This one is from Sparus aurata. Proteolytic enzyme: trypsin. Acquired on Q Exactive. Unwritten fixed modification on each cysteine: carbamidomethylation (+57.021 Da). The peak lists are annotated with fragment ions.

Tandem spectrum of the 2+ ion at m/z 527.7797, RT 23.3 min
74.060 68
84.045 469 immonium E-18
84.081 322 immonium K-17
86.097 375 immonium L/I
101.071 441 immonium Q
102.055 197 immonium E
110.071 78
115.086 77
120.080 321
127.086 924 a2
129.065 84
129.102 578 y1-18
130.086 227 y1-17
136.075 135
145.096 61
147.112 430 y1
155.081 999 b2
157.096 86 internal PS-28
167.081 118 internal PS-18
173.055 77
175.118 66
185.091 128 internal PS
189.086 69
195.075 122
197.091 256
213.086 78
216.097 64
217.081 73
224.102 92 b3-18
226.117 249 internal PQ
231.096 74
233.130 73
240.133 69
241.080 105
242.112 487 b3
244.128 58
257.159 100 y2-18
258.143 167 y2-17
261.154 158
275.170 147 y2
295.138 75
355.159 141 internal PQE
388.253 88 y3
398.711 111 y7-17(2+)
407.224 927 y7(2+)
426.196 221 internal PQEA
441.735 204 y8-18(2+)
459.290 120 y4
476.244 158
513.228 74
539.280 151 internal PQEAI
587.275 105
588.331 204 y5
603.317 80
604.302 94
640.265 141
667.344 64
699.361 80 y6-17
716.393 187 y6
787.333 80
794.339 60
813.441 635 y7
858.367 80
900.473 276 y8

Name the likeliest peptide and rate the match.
{"GPSPQEAIQK": 0.99}

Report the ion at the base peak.
m/z 155.081: b2, the first 2 residues (GP), charge 1+.

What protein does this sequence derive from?
Charged multivesicular body protein 4Bb (LOC115585719, A0A671VWL8), residues 17 to 26.